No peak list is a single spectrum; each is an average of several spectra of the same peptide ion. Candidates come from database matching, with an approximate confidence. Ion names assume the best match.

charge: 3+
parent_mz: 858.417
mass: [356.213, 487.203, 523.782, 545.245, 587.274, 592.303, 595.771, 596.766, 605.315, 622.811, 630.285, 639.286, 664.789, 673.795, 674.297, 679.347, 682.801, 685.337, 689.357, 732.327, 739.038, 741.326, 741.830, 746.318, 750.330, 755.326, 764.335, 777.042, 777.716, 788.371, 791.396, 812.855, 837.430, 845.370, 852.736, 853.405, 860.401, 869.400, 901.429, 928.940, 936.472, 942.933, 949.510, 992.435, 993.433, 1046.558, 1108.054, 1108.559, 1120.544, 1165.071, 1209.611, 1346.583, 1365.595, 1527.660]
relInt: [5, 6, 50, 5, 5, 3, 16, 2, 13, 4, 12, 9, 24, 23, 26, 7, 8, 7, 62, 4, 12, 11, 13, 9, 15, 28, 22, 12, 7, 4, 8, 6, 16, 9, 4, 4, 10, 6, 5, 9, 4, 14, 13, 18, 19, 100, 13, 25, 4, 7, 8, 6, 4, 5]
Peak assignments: 592.30 -> y5+; 689.36 -> y6+ +P; 949.51 -> y8+ +LF; 1046.56 -> y9+ +P; 523.78 -> y9++; 1209.61 -> y10+ +Y; 605.32 -> y10++; 791.40 -> y14++; 487.20 -> b3+ +WYH; 685.34 -> b5+ +VV; 845.37 -> b6+ +C(+57.02); 992.44 -> b7+ +F; 545.25 -> b8++ +P; 595.77 -> b9++ +T; 639.29 -> b10++ +S; 682.80 -> b11++ +S; 1527.66 -> b12+ +Y; 764.34 -> b12++; 812.86 -> b13++ +P; 869.40 -> b14++ +L; 942.93 -> b15++ +F; 630.29 -> b10-H2O++; 1346.58 -> b11-H2O+; 673.80 -> b11-H2O++; 755.33 -> b12-H2O++; 860.40 -> b14-H2O++; 852.74 -> parent-NH3+++; 674.30 -> b11-H2O++ M+1; 993.43 -> b7+ M+1
Peptide: WYHVVC(+57.02)FPTSSYPLFPMSNLK 0.99
Theoretical neutral mass: 2572.2283 Da
Matched intensity: 69%
Bond coverage: 13 of 20

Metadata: The specimen is from Zea mays. Fragmentation was carried out by CID.